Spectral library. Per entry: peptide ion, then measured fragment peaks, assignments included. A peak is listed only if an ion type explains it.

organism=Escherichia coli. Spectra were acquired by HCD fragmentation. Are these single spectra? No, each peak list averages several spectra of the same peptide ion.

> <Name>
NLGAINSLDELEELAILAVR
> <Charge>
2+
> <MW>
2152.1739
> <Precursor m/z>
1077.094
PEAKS
  175.120 : 216 y1
  183.113 : 68 int. SL-H2O
  200.140 : 306 a2
  201.124 : 68 int. SL
  211.108 : 56 b2-NH3
  228.136 : 611 b2
  229.118 : 69 int. LD
  274.188 : 101 y2
  285.156 : 569 b3
  328.199 : 59 y3-NH3
  339.167 : 119 b4-NH3
  345.226 : 278 y3
  356.192 : 748 b4
  441.285 : 91 y4-NH3
  452.251 : 80 b5-NH3
  458.310 : 345 y4
  469.278 : 134 b5
  566.297 : 77 b6-NH3
  571.394 : 217 y5
  583.326 : 138 b6
  642.432 : 267 y6
  653.327 : 87 b7-NH3
  755.519 : 180 y7
  766.420 : 74 b8-NH3
  884.563 : 261 y8
  1013.603 : 450 y9
  1126.688 : 356 y10
  1237.713 : 88 y11-H2O
  1255.728 : 322 y11
  1370.757 : 828 y12
  1483.844 : 391 y13
  1570.875 : 509 y14
  1666.894 : 58 y15-H2O
  1667.890 : 169 y15-NH3
  1684.918 : 1000 y15
  1798.004 : 320 y16
  1926.059 : 135 y18
Estimated confidence: 99%

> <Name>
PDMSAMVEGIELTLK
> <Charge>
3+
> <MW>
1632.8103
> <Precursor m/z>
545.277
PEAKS
  129.102 : 194 y1-H2O
  143.117 : 403 int. GI-CO
  147.113 : 360 y1
  171.114 : 184 int. GI
  213.087 : 329 b2
  260.197 : 334 y2
  344.127 : 282 b3
  361.243 : 242 y3
  474.328 : 393 y4
  484.184 : 322 b5-H2O
  502.196 : 708 b5
  603.372 : 745 y5
  615.221 : 164 b6-H2O
  633.237 : 1000 b6
  773.472 : 719 y7
  902.512 : 316 y8
Estimated confidence: 99%

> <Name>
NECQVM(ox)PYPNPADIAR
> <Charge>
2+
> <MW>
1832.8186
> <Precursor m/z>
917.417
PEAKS
  101.071 : 148 immonium Q
  102.055 : 107 immonium E
  136.076 : 372 immonium Y
  141.102 : 59 int. PA-CO
  169.097 : 63 int. PA
  175.119 : 295 y1
  185.127 : 132 int. IA
  200.139 : 53 int. QV-CO
  216.098 : 190 a2
  226.082 : 128 b2-H2O
  228.134 : 67 int. QV
  232.075 : 180 int. CQ
  244.092 : 510 b2
  246.156 : 84 y2
  284.124 : 95 int. PAD
  330.075 : 61 b3-NH3
  331.143 : 92 int. CQV
  347.101 : 203 b3
  359.240 : 411 y3
  458.133 : 65 b4-NH3
  474.266 : 57 y4
  475.160 : 181 b4
  495.219 : 81 int. PNPAD
  574.228 : 110 b5
  625.330 : 51 y6-NH3
  642.356 : 223 y6
  853.451 : 555 y8
  1016.514 : 73 y9
  1113.567 : 1000 y10
  1196.604 : 273 y11-CH4SO
  1260.599 : 68 y11
  1295.669 : 87 y12-CH4SO
Estimated confidence: 99%

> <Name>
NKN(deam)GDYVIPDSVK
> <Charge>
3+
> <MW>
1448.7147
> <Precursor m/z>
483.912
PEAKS
  129.102 : 1000 y1-H2O
  130.086 : 625 y1-NH3
  136.076 : 966 immonium Y
  147.113 : 886 y1
  226.118 : 201 b2-NH3
  243.146 : 150 b2
  246.181 : 177 y2
  273.149 : 141 y5(2+)
  282.108 : 262 int. PDS-H2O
  288.082 : 117 int. N(deam)GD
  300.119 : 457 int. PDS
  333.213 : 270 y3
  448.238 : 144 y4
  530.217 : 115 b5
  545.292 : 813 y5
  658.377 : 195 y6
  693.279 : 194 b6
  792.350 : 128 b7
Estimated confidence: 95%